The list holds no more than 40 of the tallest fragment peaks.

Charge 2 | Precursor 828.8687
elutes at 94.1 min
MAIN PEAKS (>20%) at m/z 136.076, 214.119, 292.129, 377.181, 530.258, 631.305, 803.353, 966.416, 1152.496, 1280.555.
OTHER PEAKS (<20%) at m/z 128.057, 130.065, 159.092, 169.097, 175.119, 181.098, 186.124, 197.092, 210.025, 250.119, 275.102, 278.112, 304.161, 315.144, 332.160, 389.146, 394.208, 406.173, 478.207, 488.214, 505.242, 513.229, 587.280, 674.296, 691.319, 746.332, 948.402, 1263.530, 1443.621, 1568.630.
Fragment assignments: {"y1 +R": 175.12, "y2 +E": 304.16, "y4 +PE": 530.26, "y5 +T": 631.31, "y6 +D": 746.33, "y7 +G": 803.35, "y8 +Y": 966.42, "y9 +W": 1152.50, "y10 +Q": 1280.56, "y11 +Y": 1443.62, "b2 +VN": 214.12, "b3 +Y": 377.18, "b4 +Q": 505.24, "b5 +W": 691.32, "y4-NH3": 513.23, "y8-H2O": 948.40, "y10-NH3": 1263.53, "b2-NH3": 197.09, "b4-NH3": 488.21, "b5-NH3": 674.30, "a2": 186.12, "int(NY-CO)": 250.12, "int(NY)": 278.11, "int(YQ)": 292.13, "int(QW)": 315.14, "int(NYQ)": 406.17, "int(YQW)": 478.21, "imm(Y)": 136.08, "imm(W)": 159.09}
Putative IDs:
1. VNYQWYGDTPEER | 99%
Modified residues: none; Calculated mass: 1655.7216 Da; Error: +0.8 ppm; Intensity explained: 89%; Bond coverage: 10 of 12; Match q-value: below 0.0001; Protein match: Uncharacterized protein (LtaPh_3629800, A0A640KV11); Organism: Leishmania tarentolae

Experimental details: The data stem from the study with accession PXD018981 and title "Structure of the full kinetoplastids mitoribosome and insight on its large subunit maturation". The study's record names Leishmania tarentolae and Trypanosoma cruzi cruzi. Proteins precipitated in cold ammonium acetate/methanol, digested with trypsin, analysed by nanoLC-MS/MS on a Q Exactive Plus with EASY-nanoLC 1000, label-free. Cleaved with trypsin. Dissociation method: HCD.